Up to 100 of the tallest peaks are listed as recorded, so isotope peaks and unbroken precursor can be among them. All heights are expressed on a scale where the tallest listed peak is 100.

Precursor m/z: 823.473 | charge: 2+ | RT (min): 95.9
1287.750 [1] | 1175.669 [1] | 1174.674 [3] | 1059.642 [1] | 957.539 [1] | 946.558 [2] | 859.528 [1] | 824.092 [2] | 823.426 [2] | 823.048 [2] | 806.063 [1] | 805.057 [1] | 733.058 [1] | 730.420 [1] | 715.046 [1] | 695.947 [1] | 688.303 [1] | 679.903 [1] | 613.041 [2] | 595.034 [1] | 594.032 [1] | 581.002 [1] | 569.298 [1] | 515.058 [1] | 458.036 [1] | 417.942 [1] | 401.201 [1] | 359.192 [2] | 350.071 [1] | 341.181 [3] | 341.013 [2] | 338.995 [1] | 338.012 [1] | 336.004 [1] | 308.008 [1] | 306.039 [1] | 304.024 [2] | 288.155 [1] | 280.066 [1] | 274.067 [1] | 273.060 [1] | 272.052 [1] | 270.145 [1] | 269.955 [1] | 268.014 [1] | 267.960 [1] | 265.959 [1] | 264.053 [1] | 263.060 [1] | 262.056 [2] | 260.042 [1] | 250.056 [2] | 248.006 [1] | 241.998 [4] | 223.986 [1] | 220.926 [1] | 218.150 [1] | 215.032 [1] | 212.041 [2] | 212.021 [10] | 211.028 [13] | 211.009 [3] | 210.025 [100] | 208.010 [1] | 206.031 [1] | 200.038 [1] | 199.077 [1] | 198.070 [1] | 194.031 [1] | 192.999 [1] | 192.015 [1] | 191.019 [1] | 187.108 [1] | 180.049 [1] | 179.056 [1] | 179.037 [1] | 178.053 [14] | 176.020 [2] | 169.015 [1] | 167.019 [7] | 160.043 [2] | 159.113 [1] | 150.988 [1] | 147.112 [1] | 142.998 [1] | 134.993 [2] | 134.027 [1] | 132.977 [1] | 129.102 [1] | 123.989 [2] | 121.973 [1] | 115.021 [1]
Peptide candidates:
1. SVTAIDISSEKLALAK, strong
Elemental formula: C72H128N18O25
Monoisotopic mass: 1644.9298 Da
Intensity explained: 9%
Bond coverage: 9 of 15
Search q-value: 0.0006
Source protein: Galactitol 1-phosphate 5-dehydrogenase (gatD, P0A9S4)
Location: 187-202
Taxon: Escherichia coli
Order taken from the database: S1-V2, S9-L14
Peak identities: 129.10 (y1-H2O), 147.11 (y1), 159.11 (a2), 187.11 (b2), 218.15 (y2), 270.15 (b3-H2O), 288.16 (b3), 341.18 (b4-H2O), 359.19 (b4), 569.30 (b6-H2O), 679.90 (y13 2+), 730.42 (y14 2+), 859.53 (y8), 946.56 (y9), 1059.64 (y10), 1174.67 (y11), 1175.67 (y11 iso1), 1287.75 (y12)

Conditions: Sample organism: Escherichia coli. The digest was prepared with trypsin. Instrument = Q Exactive.